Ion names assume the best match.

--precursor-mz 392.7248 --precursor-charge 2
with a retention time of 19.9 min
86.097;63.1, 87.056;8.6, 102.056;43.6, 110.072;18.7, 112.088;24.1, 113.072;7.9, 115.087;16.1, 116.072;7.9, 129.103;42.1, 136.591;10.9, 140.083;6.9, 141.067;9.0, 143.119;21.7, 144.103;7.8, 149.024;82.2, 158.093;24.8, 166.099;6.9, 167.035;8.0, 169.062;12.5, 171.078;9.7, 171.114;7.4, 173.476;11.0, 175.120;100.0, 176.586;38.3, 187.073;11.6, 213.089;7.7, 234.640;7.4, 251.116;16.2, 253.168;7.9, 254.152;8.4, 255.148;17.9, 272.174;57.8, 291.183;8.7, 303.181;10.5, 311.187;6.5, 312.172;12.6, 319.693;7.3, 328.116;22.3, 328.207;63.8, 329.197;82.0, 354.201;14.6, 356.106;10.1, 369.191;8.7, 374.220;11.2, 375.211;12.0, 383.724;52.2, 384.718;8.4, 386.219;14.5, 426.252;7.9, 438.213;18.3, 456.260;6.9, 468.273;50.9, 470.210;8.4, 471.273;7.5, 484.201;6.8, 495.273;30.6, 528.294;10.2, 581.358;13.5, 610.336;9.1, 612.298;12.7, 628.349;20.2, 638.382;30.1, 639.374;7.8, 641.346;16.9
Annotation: 175.120 = y1 | 272.174 = y2 | 329.197 = y3 | 328.207 = y6^2 | 187.073 = b2 | 456.260 = b4 | 610.336 = b6 | 158.093 = y1-NH3 | 255.148 = y2-NH3 | 311.187 = y3-H2O | 312.172 = y3-NH3 | 468.273 = y4-NH3 | 234.640 = y4-NH3^2 | 581.358 = y5-NH3 | 291.183 = y5-NH3^2 | 638.382 = y6-NH3 | 319.693 = y6-NH3^2 | 169.062 = b2-H2O | 495.273 = b5-H2O | 102.056 = a1 | 383.724 = p-H2O^2 | 143.119 = int(GL-CO) | 171.114 = int(GL) | 86.097 = imm L/I | 112.088 = imm R-NH3
Putative peptide: EGLRGPR
Confidence: 75%
Next best: nothing close
Neutral mass: 783.435 Da

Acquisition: Sample organism: Sus scrofa. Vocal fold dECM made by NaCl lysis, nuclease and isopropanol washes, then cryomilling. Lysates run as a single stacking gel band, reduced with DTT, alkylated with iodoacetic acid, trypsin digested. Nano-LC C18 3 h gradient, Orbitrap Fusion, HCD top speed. Conditions of this sample: material: small intestinal submucosa; treatment: decellularized (commercial). Digestion of the proteins employed trypsin. Instrument for these spectra: Orbitrap Fusion.